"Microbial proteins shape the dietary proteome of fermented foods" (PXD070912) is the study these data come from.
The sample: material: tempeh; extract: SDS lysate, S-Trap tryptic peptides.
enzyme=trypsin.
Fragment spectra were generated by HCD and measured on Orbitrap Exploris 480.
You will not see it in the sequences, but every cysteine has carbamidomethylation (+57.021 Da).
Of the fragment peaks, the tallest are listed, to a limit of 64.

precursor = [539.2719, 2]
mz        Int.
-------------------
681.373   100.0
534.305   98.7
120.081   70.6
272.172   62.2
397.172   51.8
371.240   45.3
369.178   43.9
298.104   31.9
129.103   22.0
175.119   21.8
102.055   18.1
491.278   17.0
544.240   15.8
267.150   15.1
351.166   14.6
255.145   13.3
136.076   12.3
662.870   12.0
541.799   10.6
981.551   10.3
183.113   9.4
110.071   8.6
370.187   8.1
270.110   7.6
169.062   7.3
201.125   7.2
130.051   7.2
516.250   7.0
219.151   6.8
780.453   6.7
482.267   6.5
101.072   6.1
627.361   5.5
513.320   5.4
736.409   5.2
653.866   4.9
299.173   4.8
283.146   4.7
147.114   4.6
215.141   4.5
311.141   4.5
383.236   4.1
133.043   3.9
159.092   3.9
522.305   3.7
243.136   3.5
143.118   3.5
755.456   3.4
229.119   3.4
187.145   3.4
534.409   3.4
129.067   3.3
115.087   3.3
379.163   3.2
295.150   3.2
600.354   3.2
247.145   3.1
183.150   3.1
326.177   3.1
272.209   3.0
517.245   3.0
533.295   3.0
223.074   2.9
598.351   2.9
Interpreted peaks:
101.072	Q immonium
102.055	E immonium
120.081	F immonium
136.076	Y immonium
169.062	b2
175.119	y1
201.125	EV-CO internal
219.151	VF-CO internal
229.119	EV internal
247.145	VF internal
255.145	y2-NH3
270.110	a3
272.172	y2
283.146	FY-CO internal
298.104	b3
311.141	FY internal
369.178	a4
371.240	y3
379.163	b4-H2O
397.172	b4
534.305	y4
544.240	b5
681.373	y5
Proposed sequence: [Gln->pyro-Glu]-QGEVFYVPR [confident, 99%]
Monoisotopic mass: 1076.5291 Da | Intensity explained: 71% | Measured neutral mass: 1076.529 Da